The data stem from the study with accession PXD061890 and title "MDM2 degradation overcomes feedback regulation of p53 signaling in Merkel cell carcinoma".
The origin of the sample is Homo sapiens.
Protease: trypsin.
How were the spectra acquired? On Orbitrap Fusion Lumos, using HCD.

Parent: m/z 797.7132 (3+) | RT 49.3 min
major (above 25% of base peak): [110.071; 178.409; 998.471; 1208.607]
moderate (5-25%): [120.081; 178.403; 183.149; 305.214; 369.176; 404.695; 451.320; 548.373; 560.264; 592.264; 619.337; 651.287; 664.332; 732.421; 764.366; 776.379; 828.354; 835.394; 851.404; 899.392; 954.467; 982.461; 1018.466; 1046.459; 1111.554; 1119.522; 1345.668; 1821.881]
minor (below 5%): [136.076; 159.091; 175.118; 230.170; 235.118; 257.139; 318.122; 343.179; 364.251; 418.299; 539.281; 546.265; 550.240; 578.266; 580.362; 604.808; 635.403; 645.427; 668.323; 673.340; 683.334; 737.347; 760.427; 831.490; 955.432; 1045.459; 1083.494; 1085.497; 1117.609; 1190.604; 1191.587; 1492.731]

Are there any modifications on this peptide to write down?
Yes, record a TMTpro tag on the N-terminus, oxidation on M2, carbamidomethylation on C4 and carbamidomethylation on C17.

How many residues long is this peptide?
18 residues.

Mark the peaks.
175.118 y1+ +R | 550.240 y5+ | 651.287 y6+ +T | 764.366 y7+ +L | 851.404 y8+ +S | 998.471 y9+ +F | 1111.554 y10+ +L | 1208.607 y11+ +P | 604.808 y11++ | 1345.668 y12+ +H | 673.340 y12++ | 1492.731 y13+ +F | 539.281 b2+ +(+304.21)-SM(+15.99) | 668.323 b3+ +E | 828.354 b4+ +C(+57.02) | 899.392 b5+ +A | 1046.459 b6+ +F | 592.264 b7++ +H | 318.122 y2-NH3+ | 1190.604 y11-H2O+ | 1191.587 y11-NH3+ | 664.332 y12-H2O++ | 835.394 b5-CH4SO+ | 982.461 b6-CH4SO+ | 1119.522 b7-CH4SO+ | 364.251 a1+ | 1018.466 a6+ | 776.379 prec-CH4SO+++ | 235.118 int(HP) | 110.071 Imm-H | 120.081 Imm-F | 305.214 tag ion

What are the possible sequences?
(+304.21)-SM(+15.99)EC(+57.02)AFHPLFSLTSGAC(+57.02)R (99%)

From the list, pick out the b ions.
b2, b3, b4, b5, b6 and b7.

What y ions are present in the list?
y1, y5, y6, y7, y8, y9, y10, y11, y12 and y13.

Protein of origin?
Ribosome quality control complex subunit TCF25 (TCF25, Q9BQ70), residues 315 to 332.

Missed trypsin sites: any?
Count: 0.